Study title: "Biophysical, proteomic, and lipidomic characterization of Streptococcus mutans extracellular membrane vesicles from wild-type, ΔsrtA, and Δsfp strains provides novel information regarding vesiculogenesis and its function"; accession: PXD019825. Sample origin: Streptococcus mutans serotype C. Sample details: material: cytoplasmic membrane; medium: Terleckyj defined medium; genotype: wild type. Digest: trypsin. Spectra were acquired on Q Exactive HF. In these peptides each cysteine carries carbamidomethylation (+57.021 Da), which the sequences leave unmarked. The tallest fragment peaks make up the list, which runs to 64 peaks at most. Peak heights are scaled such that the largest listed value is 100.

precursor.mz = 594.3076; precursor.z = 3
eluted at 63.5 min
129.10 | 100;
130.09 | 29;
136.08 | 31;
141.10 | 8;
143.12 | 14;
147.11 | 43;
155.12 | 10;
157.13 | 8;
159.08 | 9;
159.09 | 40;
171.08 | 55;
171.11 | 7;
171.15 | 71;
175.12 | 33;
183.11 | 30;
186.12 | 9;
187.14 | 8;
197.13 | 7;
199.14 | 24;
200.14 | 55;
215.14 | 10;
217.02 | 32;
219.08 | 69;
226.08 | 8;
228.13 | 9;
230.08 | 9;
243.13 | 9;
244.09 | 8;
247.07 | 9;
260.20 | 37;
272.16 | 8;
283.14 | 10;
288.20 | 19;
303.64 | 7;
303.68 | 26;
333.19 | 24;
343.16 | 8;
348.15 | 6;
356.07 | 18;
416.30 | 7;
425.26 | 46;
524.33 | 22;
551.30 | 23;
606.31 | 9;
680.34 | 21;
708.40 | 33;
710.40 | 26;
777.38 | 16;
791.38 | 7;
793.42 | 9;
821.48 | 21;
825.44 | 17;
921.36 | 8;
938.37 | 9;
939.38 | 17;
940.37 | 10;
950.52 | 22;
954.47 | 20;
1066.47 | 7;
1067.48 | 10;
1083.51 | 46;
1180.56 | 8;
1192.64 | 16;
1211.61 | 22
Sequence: NLNDLKEEDWVHIR - fairly confident
Modified residues: none; Molecular formula: C78H121N23O25; Backbone bonds with an ion: 10 of 13; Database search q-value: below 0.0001; Protein: ABC transporter ATP-binding protein (IGS65_006535, A0AAX1K1R1); Residues: 76-89; Precursor neutral mass: 1779.901 Da
Peak labels:
imm(W) 159.09
y1 175.12
a2 200.14
b2 228.13
y2 288.20
internal LND 343.16
y3 425.26
y4 524.33
y9^2 606.31
y5 710.40
y12^2 777.38
y6 825.44
y7 954.47
y8 1083.51
y9 1211.61